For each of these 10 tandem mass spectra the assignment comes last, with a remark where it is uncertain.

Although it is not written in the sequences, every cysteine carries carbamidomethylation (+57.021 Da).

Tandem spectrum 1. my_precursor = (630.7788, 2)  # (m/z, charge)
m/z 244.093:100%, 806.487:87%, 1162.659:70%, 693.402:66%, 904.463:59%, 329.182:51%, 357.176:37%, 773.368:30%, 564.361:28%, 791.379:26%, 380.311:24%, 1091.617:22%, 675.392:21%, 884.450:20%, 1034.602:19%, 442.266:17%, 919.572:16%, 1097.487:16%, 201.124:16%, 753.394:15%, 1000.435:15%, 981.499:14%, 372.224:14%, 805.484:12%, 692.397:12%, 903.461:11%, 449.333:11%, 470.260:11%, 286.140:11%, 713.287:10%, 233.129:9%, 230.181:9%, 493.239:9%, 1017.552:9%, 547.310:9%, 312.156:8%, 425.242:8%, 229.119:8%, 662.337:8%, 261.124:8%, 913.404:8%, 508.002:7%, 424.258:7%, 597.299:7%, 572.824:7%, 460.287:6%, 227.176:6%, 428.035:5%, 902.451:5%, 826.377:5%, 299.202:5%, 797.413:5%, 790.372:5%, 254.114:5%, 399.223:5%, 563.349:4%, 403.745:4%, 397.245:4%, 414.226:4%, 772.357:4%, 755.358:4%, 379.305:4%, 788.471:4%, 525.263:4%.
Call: YPSSISSS[+79.9663]PQK
Reliability: weak, 45%
Alternative assignments: YPSSIS[+79.9663]SSPQK [very weak, 25%]; YPSSISS[+79.9663]SPQK [very weak, 15%]
The doubt is over which residue is modified.
Taxon: Homo sapiens; Neutral mass: 1259.543 Da
Peak assignments for the leading candidate: y3 +PQK = 372.22, y6 +SSS[+79.9663] = 713.29, y7 +I = 826.38, y8 +S = 913.40, y9 +S = 1000.44, y10 +P = 1097.49, b2 +YP = 261.12, y9-98 = 902.45, a2 = 233.13

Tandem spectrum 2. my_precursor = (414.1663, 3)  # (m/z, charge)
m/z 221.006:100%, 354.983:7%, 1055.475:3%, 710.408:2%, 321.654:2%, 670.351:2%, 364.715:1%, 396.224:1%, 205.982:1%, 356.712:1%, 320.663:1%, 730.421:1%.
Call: SGS[+79.9663]GSDHKEEK
Reliability: very weak, 20%
Alternative assignments: S[+79.9663]GSGSDHKEEK [very weak, 20%]; SGSGS[+79.9663]DHKEEK [very weak, 15%]
The doubt is over which residue is modified.
Neutral mass: 1239.477 Da
Peak assignments for the leading candidate: y5 = 670.35, y10-98 = 1055.48

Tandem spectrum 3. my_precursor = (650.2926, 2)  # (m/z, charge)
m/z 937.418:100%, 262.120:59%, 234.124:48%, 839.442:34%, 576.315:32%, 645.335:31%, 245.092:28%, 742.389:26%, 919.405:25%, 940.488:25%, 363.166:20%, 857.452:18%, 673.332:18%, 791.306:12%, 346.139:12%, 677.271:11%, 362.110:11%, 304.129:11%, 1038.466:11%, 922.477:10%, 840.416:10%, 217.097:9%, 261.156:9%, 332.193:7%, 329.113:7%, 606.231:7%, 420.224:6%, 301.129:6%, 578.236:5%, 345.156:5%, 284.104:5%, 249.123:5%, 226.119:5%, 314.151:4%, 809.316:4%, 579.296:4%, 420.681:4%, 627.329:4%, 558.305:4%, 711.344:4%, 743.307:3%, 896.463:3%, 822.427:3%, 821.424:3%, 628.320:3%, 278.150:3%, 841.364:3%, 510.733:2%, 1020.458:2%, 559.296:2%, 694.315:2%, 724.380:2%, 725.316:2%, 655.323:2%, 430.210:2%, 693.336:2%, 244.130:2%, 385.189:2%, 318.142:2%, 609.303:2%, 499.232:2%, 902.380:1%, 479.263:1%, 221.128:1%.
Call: NFTPPS[+79.9663]PFANK
Reliability: very strong, 99%
Chemical formula: C57H83N14O19P; Taxon: Homo sapiens; Neutral mass: 1298.571 Da; Order taken from the database: N1-F2, N10-K11
Peak assignments: y2 +NK = 261.16, y3 +A = 332.19, y4 +F = 479.26, y5 +P = 576.32, y6 +S[+79.9663] = 743.31, y8 +PP = 937.42, y9 +T = 1038.47, b2 +NF = 262.12, b3 +T = 363.17, y2-17 = 244.13, y6-98 = 645.34, y7-98 = 742.39, y8-98 = 839.44, y8-18 = 919.41, y8-98^2+ = 420.22, y9-98 = 940.49, y9-18 = 1020.46, y9-18^2+ = 510.73, b2-17 = 245.09, b3-18 = 345.16, b3-17 = 346.14, a2 = 234.12, FT-28 internal = 221.13, FT internal = 249.12, PPS[+79.9663] internal = 362.11, PFAN internal = 430.21, PPS[+79.9663]PF internal = 606.23, PPS[+79.9663]PFA internal = 677.27

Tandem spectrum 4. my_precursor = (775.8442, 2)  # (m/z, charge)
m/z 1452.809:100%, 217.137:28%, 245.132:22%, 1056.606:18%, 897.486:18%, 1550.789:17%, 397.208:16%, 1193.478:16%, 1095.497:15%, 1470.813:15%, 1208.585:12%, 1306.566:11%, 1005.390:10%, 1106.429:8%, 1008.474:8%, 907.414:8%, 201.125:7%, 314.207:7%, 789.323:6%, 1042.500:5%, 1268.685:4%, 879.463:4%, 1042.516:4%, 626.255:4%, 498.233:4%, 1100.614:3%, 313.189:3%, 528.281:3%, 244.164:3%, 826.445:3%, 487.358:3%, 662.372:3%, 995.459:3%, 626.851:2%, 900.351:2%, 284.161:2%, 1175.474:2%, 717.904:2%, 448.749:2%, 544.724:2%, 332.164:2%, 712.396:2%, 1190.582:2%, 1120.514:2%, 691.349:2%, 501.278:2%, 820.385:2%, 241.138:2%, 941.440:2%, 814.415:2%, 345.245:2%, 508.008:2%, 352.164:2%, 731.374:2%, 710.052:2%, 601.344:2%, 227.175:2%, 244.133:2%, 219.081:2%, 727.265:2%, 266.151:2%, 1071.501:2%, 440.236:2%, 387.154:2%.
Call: LMLSTSEYSQS[+79.9663]PK
Reliability: strong, 90%
Alternative assignments: LMLSTSEYS[+79.9663]QSPK [very weak, 5%]
The doubt is over which residue is modified.
Chemical formula: C63H104N15O26PS; Taxon: Homo sapiens; Neutral mass: 1549.674 Da; Order taken from the database: L1-M2, S6-E7, S9-S11, P12-K13
Peak assignments for the leading candidate: y2 +PK = 244.16, y5 +SQS[+79.9663] = 626.26, y6 +Y = 789.32, y8 +SE = 1005.39, y9 +T = 1106.43, y10 +S = 1193.48, y11 +L = 1306.57, b2 +LM = 245.13, y3-98 = 313.19, y6-98 = 691.35, y7-98 = 820.39, y7-18 = 900.35, y9-98 = 1008.47, y9-18^2+ = 544.72, y10-98 = 1095.50, y10-18 = 1175.47, y11-98 = 1208.59, b5-18 = 528.28, b8-18 = 907.41, a2 = 217.14, MLS internal = 332.16

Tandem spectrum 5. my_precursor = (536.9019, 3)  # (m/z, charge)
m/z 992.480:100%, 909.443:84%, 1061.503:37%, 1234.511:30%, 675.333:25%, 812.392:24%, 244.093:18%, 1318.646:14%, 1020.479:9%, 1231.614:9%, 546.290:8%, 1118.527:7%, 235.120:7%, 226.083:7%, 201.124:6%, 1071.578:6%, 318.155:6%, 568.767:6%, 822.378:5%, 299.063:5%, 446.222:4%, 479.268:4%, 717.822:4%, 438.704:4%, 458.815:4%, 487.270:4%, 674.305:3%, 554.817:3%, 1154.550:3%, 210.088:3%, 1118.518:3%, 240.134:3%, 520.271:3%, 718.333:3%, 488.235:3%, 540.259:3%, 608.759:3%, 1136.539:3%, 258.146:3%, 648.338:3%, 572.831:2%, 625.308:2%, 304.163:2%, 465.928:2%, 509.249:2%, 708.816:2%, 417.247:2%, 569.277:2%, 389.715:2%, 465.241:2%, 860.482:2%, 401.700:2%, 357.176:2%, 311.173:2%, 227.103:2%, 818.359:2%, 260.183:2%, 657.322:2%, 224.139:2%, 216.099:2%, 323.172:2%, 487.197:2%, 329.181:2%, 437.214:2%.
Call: SSSLGST[+79.9663]PHEELER
Reliability: weak, 60%
Alternative assignments: SSSLGS[+79.9663]TPHEELER [weak, 40%]
The doubt is over which residue is modified.
Taxon: Homo sapiens; Neutral mass: 1607.684 Da
Peak assignments for the leading candidate: y2 +ER = 304.16, y3 +L = 417.25, y4 +E = 546.29, y5 +E = 675.33, y6 +H = 812.39, y7 +P = 909.44, y10 +GST[+79.9663] = 1234.51, y11^2+ +L = 674.31, y12^2+ +S = 717.82, y5-18 = 657.32, y7-18^2+ = 446.22, y8-98 = 992.48, y9-98^2+ = 540.26, y10-98 = 1136.54, y10-98^2+ = 568.77, y10-18^2+ = 608.76, y12-18^2+ = 708.82, b3-18 = 244.09, b4-18 = 357.18, SL internal = 201.12, PH internal = 235.12, SLG-18 internal = 240.13, SLG internal = 258.15

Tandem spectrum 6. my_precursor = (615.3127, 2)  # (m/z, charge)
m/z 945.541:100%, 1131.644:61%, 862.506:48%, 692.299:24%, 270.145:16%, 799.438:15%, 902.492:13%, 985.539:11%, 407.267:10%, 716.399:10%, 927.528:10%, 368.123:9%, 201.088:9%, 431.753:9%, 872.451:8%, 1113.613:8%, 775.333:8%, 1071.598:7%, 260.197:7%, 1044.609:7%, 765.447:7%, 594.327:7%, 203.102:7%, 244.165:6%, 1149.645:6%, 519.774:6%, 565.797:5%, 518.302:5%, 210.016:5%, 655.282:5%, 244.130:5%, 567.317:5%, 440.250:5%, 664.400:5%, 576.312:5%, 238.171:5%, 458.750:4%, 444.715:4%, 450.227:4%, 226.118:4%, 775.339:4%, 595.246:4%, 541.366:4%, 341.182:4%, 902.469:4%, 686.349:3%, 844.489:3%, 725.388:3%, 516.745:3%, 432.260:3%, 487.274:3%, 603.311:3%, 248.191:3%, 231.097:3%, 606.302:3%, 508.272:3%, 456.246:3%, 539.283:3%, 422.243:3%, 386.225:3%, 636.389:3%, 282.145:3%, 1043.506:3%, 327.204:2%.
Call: SVT[+79.9663]PTKEFLK
Reliability: strong, 90%
Alternative assignments: S[+79.9663]VTPTKEFLK [very weak, 5%]
The doubt is over which residue is modified.
Chemical formula: C53H89N12O19P; Taxon: Homo sapiens; Neutral mass: 1228.611 Da; Order taken from the database: S1-V2, K6-E7, L9-K10
Peak assignments for the leading candidate: y2 +LK = 260.20, y3 +F = 407.27, y5 +KE = 664.40, y6 +T = 765.45, y7 +P = 862.51, y7^2+ = 431.75, y8 +T[+79.9663] = 1043.51, b3 +SVT[+79.9663] = 368.12, y4-18 = 518.30, y7-18 = 844.49, y8-98 = 945.54, y9-98 = 1044.61, b3-98 = 270.15, b7-98 = 725.39, b8-98 = 872.45, b9-98 = 985.54, precursor-18^2+ = 606.30, PTK internal = 327.20, PTKE internal = 456.25, PTKEF internal = 603.31, PTKEFL internal = 716.40

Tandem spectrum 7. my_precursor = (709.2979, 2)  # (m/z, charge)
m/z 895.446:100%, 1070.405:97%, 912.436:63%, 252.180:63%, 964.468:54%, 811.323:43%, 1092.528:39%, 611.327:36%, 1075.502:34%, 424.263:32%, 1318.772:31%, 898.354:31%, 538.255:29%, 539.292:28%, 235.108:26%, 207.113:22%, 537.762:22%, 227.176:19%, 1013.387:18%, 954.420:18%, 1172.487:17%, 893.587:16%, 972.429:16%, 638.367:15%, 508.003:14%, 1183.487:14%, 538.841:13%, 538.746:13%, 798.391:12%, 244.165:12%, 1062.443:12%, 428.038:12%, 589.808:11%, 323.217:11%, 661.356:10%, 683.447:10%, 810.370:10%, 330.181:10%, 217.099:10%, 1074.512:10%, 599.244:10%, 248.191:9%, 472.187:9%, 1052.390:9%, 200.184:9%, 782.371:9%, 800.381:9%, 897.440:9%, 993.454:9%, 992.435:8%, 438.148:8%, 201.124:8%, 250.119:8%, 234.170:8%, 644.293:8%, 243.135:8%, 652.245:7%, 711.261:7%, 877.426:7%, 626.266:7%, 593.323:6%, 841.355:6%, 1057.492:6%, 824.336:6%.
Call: FSIGDSPDSST[+79.9663]PK
Reliability: weak, 60%
Alternative assignments: FSIGDSPDS[+79.9663]STPK [very weak, 20%]; FSIGDSPDSS[+79.9663]TPK [very weak, 20%]
The doubt is over which residue is modified.
Taxon: Homo sapiens; Neutral mass: 1416.581 Da
Peak assignments for the leading candidate: y2 +PK = 244.17, y5 +SST[+79.9663] = 599.24, y7 +PD = 811.32, y8 +S = 898.35, y9 +D = 1013.39, y10 +G = 1070.41, y11 +I = 1183.49, b2 +FS = 235.11, y8-98 = 800.38, y10-98 = 972.43, y10-18 = 1052.39, b2-18 = 217.10, b3-18 = 330.18, a2 = 207.11

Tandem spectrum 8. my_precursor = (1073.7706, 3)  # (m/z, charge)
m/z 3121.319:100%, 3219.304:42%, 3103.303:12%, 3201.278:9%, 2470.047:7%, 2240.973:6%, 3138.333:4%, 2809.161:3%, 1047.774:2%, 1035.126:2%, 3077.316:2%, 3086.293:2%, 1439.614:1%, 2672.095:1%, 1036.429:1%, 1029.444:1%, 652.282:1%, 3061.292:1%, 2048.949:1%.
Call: S[+79.9663]RSHSDNDRPNCSWNTQYSSAYYTSR
Reliability: very weak, 35%
Alternative assignments: SRS[+79.9663]HSDNDRPNCSWNTQYSSAYYTSR [very weak, 20%]
The doubt is over which residue is modified.
Neutral mass: 3218.290 Da
Peak assignments for the leading candidate: y18 = 2240.97, y20 +ND = 2470.05, y22 +SD = 2672.10, y23 +H = 2809.16, y24-18^2+ = 1439.61, b6-98 = 652.28, precursor = 3219.30

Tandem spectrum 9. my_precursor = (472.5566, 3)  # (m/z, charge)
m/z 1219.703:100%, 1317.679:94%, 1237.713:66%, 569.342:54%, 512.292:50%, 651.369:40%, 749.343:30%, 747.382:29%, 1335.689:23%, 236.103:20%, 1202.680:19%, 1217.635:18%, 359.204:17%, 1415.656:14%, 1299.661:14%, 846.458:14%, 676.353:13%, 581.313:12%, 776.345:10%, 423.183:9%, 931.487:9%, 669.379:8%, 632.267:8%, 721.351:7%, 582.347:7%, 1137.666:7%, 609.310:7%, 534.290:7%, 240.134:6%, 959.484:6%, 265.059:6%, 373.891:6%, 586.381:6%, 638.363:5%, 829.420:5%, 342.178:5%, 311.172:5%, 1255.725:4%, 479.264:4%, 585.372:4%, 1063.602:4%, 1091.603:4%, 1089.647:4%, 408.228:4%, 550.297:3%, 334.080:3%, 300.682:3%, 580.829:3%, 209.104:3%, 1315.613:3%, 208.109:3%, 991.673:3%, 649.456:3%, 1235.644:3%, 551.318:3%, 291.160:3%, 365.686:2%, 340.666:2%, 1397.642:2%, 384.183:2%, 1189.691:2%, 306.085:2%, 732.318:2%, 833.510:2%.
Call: RS[+79.9663]LSRS[+79.9663]PLPSR
Reliability: weak, 55%
Alternative assignments: RSLS[+79.9663]RS[+79.9663]PLPSR [very weak, 30%]
The doubt is over which residue is modified.
Taxon: Homo sapiens; Neutral mass: 1414.648 Da
Peak assignments for the leading candidate: y3 +PSR = 359.20, y5 +PL = 569.34, b5^2+ = 340.67, y3-17 = 342.18, y6-98 = 638.36, b5-98 = 582.35, b6-98 = 749.34, b8-98 = 959.48, precursor = 1415.66

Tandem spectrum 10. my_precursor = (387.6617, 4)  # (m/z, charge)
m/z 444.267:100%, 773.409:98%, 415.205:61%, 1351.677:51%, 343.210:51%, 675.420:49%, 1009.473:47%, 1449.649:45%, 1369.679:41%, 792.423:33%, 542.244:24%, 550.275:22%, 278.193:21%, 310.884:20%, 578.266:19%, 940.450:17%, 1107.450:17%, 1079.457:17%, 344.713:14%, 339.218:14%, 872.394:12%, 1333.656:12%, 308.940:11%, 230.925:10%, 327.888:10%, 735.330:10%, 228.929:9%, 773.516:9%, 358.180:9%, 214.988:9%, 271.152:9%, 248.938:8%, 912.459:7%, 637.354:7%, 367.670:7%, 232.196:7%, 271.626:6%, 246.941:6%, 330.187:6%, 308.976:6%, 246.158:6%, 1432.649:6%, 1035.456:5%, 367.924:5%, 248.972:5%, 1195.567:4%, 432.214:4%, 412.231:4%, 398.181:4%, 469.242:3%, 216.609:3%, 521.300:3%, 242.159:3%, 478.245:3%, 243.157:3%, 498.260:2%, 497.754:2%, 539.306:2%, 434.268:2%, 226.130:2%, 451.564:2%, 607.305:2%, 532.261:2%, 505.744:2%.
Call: RGGSGYHS[+79.9663]RS[+79.9663]PAR
Reliability: strong, 95%
Chemical formula: C56H92N24O24P2; Taxon: Homo sapiens; Neutral mass: 1546.618 Da; Order taken from the database: R1-G3, H7-S10, A12-R13
Peak assignments: y2 +AR = 246.16, y3 +P = 343.21, b3 +RGG = 271.15, b4 +S = 358.18, b5 +G = 415.21, b6 +Y = 578.27, y4-98 = 412.23, y6-98 = 735.33, y7-98 = 872.39, y8-98 = 1035.46, b5-17 = 398.18, b9-98 = 940.45, b10-98 = 1107.45, a3 = 243.16, a4 = 330.19, a6 = 550.28

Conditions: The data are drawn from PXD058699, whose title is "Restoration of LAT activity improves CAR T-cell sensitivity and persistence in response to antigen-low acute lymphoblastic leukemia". organism=Homo sapiens. Protease for the digest: trypsin. For these measurements the instrument was Q Exactive HF-X. Processing: isotope clusters collapsed and converted to charge 1; other peaks left as measured.